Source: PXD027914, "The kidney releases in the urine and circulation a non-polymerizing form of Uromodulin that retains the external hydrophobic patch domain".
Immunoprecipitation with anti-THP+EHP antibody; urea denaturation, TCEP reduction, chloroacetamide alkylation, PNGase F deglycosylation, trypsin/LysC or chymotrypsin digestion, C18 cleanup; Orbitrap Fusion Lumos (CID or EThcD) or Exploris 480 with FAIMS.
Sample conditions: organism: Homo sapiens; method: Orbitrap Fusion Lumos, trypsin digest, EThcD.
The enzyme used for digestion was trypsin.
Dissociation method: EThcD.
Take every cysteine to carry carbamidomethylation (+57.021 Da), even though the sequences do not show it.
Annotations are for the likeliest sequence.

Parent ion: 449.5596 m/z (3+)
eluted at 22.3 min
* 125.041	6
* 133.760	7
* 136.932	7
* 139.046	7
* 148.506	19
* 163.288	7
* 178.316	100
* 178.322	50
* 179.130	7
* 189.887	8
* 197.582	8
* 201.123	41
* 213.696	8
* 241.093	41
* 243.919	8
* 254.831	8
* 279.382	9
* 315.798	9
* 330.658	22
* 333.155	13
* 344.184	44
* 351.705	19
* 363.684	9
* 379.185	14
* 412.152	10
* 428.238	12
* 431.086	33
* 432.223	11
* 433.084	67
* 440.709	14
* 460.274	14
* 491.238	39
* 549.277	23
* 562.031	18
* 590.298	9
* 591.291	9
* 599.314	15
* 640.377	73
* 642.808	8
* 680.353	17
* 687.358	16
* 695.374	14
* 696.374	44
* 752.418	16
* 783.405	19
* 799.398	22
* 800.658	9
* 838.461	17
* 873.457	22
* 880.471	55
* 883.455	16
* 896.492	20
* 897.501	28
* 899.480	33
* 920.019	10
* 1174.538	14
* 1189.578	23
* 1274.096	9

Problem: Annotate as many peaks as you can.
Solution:
491.238 y4
687.358 y6
344.184 z3
799.398 z7
1174.538 z10
330.658 b5++
379.185 b6++
549.277 c4
873.457 c7
1189.578 c10

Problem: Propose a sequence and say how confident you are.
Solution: RYPDQPVMANR (almost certain)

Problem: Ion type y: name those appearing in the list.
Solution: y4 and y6.

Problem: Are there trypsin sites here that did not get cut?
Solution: 1 missed, following R1.

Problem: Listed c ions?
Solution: c4, c7 and c10.

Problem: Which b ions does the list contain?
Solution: b5 and b6.